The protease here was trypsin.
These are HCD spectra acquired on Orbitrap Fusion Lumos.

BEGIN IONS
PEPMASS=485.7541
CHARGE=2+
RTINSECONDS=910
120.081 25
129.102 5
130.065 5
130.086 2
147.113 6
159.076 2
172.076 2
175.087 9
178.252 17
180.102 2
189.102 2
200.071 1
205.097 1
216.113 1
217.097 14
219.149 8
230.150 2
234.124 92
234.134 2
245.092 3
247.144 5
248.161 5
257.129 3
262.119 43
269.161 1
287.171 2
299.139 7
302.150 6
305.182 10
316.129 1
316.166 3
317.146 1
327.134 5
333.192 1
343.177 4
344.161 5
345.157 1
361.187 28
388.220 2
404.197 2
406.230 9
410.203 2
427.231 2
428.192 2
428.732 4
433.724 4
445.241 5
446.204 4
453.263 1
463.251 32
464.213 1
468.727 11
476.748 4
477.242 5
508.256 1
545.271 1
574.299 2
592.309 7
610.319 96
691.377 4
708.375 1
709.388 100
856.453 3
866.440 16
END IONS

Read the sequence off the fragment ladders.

The precursor at m/z 485.7541, charge 2+, has a neutral mass of 969.494 Da.

We read the y series from the C-terminus, starting from water plus a proton (19.018):
y1 147.113: +128.095 = K
y2 248.161: +101.048 = T
y3 305.182: +57.021 = G
y4 406.230: +101.048 = T
y5 463.251: +57.021 = G
y6 610.319: +147.068 = F
y7 709.388: +99.069 = V
y8 856.453: +147.065 = F
Going from the last y ion to the whole peptide (MH+): 114.05 = N

b ions read from the N-terminal end; the starting point is a proton (1.007):
b2 262.119: +261.112 = a gap, perhaps F + N
b3 361.187: +99.068 = V
b4 508.256: +147.069 = F

Answer: the peptide is NFVFGTGTK, with calculated mass 969.492 Da.

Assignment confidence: very high, 99%
Ion assignments: 147.113 y1, 248.161 y2, 305.182 y3, 406.230 y4, 463.251 y5, 610.319 y6, 709.388 y7, 856.453 y8, 428.732 y8²⁺, 262.119 b2, 361.187 b3, 508.256 b4, 129.102 y1-H2O, 130.086 y1-NH3, 230.150 y2-H2O, 287.171 y3-H2O, 388.220 y4-H2O, 445.241 y5-H2O, 592.309 y6-H2O, 691.377 y7-H2O, 245.092 b2-NH3, 343.177 b3-H2O, 344.161 b3-NH3, 234.124 a2, 333.192 a3, 476.748 p-H2O²⁺, 477.242 p-NH3²⁺, 159.076 int. GT, 205.097 int. FG, 219.149 int. FV-CO, 247.144 int. FV, 317.146 int. GTGT, 120.081 imm. F